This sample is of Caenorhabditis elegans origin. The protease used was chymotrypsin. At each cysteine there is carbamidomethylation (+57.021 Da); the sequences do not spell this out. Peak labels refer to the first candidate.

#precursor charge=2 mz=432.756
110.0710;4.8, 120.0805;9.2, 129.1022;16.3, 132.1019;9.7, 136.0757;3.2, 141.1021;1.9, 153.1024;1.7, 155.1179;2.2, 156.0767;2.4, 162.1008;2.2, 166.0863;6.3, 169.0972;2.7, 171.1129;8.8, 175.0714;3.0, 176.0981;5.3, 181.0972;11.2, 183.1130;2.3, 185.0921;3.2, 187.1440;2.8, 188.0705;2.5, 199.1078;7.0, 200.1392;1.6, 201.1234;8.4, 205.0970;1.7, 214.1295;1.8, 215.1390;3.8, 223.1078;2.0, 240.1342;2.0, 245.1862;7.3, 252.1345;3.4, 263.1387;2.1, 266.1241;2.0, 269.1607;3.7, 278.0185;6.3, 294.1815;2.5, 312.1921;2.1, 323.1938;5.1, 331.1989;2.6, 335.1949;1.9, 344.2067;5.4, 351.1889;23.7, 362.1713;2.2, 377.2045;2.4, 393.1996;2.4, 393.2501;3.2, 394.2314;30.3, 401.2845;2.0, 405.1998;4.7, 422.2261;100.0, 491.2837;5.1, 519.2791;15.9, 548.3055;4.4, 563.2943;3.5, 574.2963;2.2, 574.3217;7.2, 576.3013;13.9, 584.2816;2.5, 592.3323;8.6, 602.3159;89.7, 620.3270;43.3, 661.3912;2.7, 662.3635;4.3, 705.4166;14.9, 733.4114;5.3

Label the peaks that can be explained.
132.1019 -> y1 +L, 245.1862 -> y2 +L, 214.1295 -> b2 +RG, 351.1889 -> b3 +H, 422.2261 -> b4 +A, 519.2791 -> b5 +P, 620.3270 -> b6 +T, 733.4114 -> b7 +L, 405.1998 -> b4-NH3, 602.3159 -> b6-H2O, 323.1938 -> a3, 394.2314 -> a4, 491.2837 -> a5, 592.3323 -> a6, 705.4166 -> a7, 141.1021 -> internal-AP-CO, 169.0972 -> internal-AP, 171.1129 -> internal-PT-CO, 181.0972 -> internal-PT-H2O, 187.1440 -> internal-TL-CO, 199.1078 -> internal-PT, 215.1390 -> internal-TL, 266.1241 -> internal-GHA, 294.1815 -> internal-PTL-H2O, 312.1921 -> internal-PTL, 110.0710 -> immonium H

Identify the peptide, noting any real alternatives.
RGHAPTLL (high)

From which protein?
Pumilio domain-containing protein 12 (puf-12, Q09622), residues 351 to 358.